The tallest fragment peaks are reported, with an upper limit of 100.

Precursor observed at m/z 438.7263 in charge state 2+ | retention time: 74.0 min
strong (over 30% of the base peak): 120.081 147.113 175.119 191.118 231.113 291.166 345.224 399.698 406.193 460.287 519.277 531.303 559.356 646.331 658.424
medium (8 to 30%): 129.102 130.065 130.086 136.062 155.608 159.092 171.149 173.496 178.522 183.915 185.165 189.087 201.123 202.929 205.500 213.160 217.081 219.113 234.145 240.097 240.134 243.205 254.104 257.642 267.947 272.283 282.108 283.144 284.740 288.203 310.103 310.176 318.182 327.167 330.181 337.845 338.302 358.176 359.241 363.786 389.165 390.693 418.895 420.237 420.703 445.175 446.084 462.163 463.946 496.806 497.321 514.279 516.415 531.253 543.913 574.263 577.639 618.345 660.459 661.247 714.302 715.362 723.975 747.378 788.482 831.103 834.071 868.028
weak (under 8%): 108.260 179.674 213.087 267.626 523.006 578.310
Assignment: [Gln->pyro-Glu]-QFVIDGSK, 99%
Modifications: cyclisation to pyroglutamate on the N-terminus
Formula: C40H61N9O13
Precursor error: -1.0 ppm
Bonds covered: 6 of 7
Protein: Peptidase M24 domain-containing protein (CHLRE_13g604650v5, A8JAW4)
Protein positions: 189-196
Observed mass: 875.438 Da
Order not fixed by the main ion series: Q1-F2
Assigned peaks: 120.081: immonium F | 129.102: y1-H2O | 130.086: y1-NH3 | 147.113: y1 | 231.113: a2 | 234.145: y2 | 291.166: y3 | 330.181: a3 | 358.176: b3 | 389.165: y4-NH3 | 406.193: y4 | 519.277: y5 | 618.345: y6

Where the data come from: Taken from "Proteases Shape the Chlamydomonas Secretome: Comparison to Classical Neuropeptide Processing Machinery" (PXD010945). Sample organism: Chlamydomonas reinhardtii. Experimental condition: material: soluble secretome of mating gametes; extract: SDS-PAGE gel slice, tryptic digest. Protein digestion was performed with trypsin. Spectra from Orbitrap Fusion.